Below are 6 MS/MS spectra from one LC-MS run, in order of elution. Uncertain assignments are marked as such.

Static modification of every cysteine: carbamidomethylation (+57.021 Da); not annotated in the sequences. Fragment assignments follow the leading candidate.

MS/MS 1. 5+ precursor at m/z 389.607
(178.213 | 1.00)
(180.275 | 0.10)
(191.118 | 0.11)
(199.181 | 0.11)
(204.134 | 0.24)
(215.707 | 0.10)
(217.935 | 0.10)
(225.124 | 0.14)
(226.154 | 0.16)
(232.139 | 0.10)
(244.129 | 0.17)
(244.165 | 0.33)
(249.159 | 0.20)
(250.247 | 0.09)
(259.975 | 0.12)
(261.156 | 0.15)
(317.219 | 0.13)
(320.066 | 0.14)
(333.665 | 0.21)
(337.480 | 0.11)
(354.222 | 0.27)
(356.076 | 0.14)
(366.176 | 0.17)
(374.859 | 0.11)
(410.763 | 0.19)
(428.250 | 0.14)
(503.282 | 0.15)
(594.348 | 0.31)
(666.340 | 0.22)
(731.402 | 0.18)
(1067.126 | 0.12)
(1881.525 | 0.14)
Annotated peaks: 191.118 (y3++); 226.154 (y2-H2O+); 244.165 (y2+); 354.222 (y6++); 366.176 (DLH internal); 410.763 (y7++); 594.348 (y5+)
Peptide candidates: {"K[GG]DLHDANTDLIGRHPK": 0.90}
Chemical formula: C82H134N28O27
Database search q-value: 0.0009
Protein's organism: Homo sapiens

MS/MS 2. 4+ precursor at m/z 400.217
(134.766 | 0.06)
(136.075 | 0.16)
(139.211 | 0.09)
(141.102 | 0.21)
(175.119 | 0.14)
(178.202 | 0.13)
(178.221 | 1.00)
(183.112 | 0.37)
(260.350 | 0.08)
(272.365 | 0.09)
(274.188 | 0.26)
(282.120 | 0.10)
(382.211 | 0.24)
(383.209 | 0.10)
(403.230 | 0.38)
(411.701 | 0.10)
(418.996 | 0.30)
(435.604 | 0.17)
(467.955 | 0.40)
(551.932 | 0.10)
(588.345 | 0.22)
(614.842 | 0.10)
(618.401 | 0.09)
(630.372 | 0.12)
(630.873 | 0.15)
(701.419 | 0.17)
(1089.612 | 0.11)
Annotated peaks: 175.119 (y1+); 274.188 (y2+); 403.230 (y3+); 411.701 (b8-H2O++); 1089.612 (y8+)
Peptide candidates: {"QVGSHPSFLK[GG]EVR": 0.90}
Chemical formula: C70H112N22O21
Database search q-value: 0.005
Protein's organism: Homo sapiens

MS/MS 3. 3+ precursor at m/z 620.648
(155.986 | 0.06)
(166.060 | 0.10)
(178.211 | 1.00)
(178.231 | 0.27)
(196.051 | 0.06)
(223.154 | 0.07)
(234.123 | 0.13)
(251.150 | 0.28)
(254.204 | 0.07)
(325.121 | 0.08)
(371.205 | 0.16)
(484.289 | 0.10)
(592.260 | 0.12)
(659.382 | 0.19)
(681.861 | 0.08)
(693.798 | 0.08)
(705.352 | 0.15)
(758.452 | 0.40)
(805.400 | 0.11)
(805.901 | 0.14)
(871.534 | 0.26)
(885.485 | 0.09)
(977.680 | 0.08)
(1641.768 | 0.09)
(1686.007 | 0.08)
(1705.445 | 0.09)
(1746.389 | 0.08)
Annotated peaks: 223.154 (a2+); 251.150 (b2+); 592.260 (y6+); 705.352 (y7+); 805.400 (y14++); 805.901 (y14++ isotope)
Peptide candidates: {"IHPTGK[GG]M[Oxidation]FILSDGEGK": 0.60}

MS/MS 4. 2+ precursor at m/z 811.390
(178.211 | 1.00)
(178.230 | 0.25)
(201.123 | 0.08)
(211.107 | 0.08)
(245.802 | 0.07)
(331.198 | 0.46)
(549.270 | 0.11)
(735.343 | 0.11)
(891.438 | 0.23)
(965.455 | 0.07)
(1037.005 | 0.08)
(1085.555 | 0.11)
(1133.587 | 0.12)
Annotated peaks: 201.123 (a2+); 211.107 (b2-H2O+); 331.198 (y3+); 549.270 (y5+); 735.343 (y6+); 891.438 (y8+)
Peptide candidates: {"EVEMK[GG]GVWSMPSK": 0.90}
Chemical formula: C70H112N18O22S2
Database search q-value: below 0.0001
Protein's organism: Homo sapiens

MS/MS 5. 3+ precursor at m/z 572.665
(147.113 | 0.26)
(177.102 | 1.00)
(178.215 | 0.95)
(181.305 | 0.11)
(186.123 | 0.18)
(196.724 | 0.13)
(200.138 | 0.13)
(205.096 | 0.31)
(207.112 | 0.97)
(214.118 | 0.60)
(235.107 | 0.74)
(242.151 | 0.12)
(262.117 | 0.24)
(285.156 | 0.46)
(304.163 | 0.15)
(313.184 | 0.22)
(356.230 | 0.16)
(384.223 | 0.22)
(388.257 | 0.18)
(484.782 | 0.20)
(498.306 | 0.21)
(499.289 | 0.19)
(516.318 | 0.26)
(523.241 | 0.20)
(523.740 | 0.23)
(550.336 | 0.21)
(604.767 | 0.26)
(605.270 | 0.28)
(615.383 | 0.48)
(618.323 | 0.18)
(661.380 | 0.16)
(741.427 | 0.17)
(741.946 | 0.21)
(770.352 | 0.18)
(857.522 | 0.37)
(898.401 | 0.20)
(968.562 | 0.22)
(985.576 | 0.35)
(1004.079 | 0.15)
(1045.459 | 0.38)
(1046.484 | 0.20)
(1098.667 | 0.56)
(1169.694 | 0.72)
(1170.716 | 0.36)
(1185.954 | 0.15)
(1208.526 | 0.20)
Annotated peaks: 147.113 (y1+); 207.112 (a2+); 235.107 (b2+); 285.156 (AVN internal); 313.184 (VNV internal); 384.223 (AVNV internal); 388.257 (y3+); 484.782 (y7-NH3++); 498.306 (y4-H2O+); 499.289 (y4-NH3+); 516.318 (y4+); 615.383 (y5+); 618.323 (b6+); 857.522 (y6+); 968.562 (y7-NH3+); 985.576 (y7+); 1098.667 (y8+); 1169.694 (y9+)
Peptide candidates: {"YAVNVALQK[GG]VQQLK": 0.99}
Chemical formula: C77H130N22O22
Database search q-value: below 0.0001
Protein's organism: Homo sapiens

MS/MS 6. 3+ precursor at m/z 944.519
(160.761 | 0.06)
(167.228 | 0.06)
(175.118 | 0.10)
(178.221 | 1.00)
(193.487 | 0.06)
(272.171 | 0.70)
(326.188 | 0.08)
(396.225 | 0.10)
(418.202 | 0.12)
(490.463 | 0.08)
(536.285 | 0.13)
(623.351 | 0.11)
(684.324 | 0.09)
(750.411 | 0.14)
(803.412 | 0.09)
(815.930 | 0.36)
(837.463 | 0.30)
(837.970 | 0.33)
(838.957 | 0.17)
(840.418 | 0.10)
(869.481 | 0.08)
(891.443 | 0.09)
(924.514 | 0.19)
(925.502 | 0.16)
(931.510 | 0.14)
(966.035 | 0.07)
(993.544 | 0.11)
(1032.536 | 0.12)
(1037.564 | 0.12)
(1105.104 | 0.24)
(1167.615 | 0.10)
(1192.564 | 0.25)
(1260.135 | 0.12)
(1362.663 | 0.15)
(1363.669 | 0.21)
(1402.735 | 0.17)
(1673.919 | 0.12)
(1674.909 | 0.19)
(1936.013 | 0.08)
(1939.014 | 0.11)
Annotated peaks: 175.118 (y1+); 272.171 (y2+); 396.225 (PGVAA internal); 623.351 (b8+); 750.411 (PPAK[GG]EI internal); 837.463 (y14++); 837.970 (y14++ isotope); 924.514 (y8+); 1105.104 (y21++); 1167.615 (y23-NH3++); 1673.919 (y14+); 1674.909 (y14+ isotope)
Peptide candidates: {"AGVPGVAAPGAPAAAPPAK[GG]EIPEVLVDPR": 0.60}

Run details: The material is from Homo sapiens. Experimental condition: strain: HEK293T; material: cells; genotype: mysterin ATPase mutant (K2426A/K2775A) overexpression; extract: K-ε-GG ubiquitin remnant peptide enrichment. Digested with trypsin. Mass spectrometer Orbitrap Fusion Lumos, fragmentation HCD.